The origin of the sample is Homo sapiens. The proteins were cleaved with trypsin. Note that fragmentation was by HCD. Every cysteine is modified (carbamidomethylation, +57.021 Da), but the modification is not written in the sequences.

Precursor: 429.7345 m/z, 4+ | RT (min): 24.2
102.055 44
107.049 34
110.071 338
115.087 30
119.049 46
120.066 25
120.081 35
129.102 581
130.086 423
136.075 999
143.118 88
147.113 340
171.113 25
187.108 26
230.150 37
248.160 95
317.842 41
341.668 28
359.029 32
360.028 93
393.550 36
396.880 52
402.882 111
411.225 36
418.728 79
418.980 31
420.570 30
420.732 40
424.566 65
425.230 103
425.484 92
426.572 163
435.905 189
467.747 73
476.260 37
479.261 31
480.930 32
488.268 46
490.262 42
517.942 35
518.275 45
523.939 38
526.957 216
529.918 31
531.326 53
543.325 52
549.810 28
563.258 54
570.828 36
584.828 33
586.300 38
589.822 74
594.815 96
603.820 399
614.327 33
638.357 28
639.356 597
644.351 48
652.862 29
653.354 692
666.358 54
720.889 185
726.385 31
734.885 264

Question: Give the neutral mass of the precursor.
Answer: That works out to 1714.909 Da: (m/z − 1.00728) × 4.

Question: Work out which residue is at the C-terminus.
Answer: K (lysine).

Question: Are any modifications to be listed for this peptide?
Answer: No, none to report.

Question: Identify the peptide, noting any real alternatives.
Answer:
1. HGRTETIRPASVYTK (confidence 99%)

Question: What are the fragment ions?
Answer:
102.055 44 imm(E)
107.049 34 unknown
110.071 338 imm(H)
115.087 30 unknown
119.049 46 unknown
120.066 25 unknown
120.081 35 unknown
129.102 581 y1-18
130.086 423 y1-17
136.075 999 imm(Y)
143.118 88 unknown
147.113 340 y1
171.113 25 unknown
187.108 26 int SV
230.150 37 y2-18
248.160 95 y2
317.842 41 b8^3
341.668 28 b6^2
359.029 32 unknown
360.028 93 unknown
393.550 36 unknown
396.880 52 unknown
402.882 111 b11^3
411.225 36 y3
418.728 79 unknown
418.980 31 unknown
420.570 30 unknown
420.732 40 unknown
424.566 65 unknown
425.230 103 p-18^4
425.484 92 p-18^4 iso1
426.572 163 unknown
435.905 189 b12^3
467.747 73 b8-17^2
476.260 37 b8^2
479.261 31 unknown
480.930 32 unknown
488.268 46 unknown
490.262 42 b13^3
517.942 35 unknown
518.275 45 unknown
523.939 38 b14^3
526.957 216 y14^3
529.918 31 unknown
531.326 53 unknown
543.325 52 unknown
549.810 28 unknown
563.258 54 unknown
570.828 36 unknown
584.828 33 unknown
586.300 38 unknown
589.822 74 unknown
594.815 96 b11-18^2
603.820 399 b11^2
614.327 33 unknown
638.357 28 unknown
639.356 597 unknown
644.351 48 b12-18^2
652.862 29 unknown
653.354 692 b12^2
666.358 54 unknown
720.889 185 unknown
726.385 31 unknown
734.885 264 b13^2